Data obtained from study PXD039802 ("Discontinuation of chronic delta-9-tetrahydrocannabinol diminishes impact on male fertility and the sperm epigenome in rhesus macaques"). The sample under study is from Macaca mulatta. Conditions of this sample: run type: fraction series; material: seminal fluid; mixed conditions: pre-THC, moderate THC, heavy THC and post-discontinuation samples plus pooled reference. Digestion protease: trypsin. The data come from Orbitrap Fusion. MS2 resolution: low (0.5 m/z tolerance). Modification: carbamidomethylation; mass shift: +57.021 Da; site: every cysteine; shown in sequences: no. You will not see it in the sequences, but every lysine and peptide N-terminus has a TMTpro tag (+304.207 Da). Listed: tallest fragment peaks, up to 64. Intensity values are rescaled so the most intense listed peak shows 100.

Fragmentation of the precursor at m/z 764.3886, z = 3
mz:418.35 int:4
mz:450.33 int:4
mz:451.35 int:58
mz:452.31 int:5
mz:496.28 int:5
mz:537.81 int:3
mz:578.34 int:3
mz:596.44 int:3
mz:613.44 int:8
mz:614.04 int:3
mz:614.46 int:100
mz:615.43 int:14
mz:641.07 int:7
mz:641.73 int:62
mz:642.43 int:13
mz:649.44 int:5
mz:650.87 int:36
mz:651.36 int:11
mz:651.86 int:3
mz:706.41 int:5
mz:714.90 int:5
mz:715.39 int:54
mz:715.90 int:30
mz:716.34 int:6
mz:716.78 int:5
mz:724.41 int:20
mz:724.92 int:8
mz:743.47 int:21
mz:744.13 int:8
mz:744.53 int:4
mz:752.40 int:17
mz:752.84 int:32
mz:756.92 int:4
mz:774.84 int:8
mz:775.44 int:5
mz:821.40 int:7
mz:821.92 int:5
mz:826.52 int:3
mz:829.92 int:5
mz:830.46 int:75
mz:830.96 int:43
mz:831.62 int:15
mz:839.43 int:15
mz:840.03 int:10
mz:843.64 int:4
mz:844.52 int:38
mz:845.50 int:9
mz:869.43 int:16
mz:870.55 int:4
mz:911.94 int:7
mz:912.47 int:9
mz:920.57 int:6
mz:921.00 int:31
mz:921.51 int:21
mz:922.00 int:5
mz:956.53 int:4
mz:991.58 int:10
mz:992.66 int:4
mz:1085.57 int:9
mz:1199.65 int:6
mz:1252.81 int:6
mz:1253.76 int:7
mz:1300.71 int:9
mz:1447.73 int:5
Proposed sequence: LCAGYSENTFTEYK, 99%
Modifications: only the fixed ones | Calculated mass: 2290.1437 Da | Error: +0.1 ppm | Matched intensity: 67% | Source protein: Vitamin D-binding protein (GC, F6WR51) | Species: Macaca mulatta | Neutral mass: 2290.144 Da | Stretches of unproven order: none
Fragment matches:
m/z 451.35: y1
m/z 614.46: y2
m/z 743.47: y3
m/z 844.52: y4
m/z 991.58: y5
m/z 496.28: y5²⁺
m/z 821.92: y11²⁺
m/z 418.35: b1
m/z 578.34: b2
m/z 649.44: b3
m/z 706.41: b4
m/z 869.43: b5
m/z 956.53: b6
m/z 1085.57: b7
m/z 1199.65: b8
m/z 1300.71: b9
m/z 650.87: b9²⁺
m/z 1447.73: b10
m/z 724.41: b10²⁺
m/z 774.84: b11²⁺
m/z 839.43: b12²⁺
m/z 921.00: b13²⁺
m/z 596.44: y2-H2O
m/z 826.52: y4-H2O
m/z 641.73: b9-H2O²⁺
m/z 715.39: b10-H2O²⁺
m/z 830.46: b12-H2O²⁺
m/z 911.94: b13-H2O²⁺
m/z 452.31: y1 isotope
m/z 615.43: y2 isotope
m/z 845.50: y4 isotope
m/z 870.55: b5 isotope
m/z 992.66: y5 isotope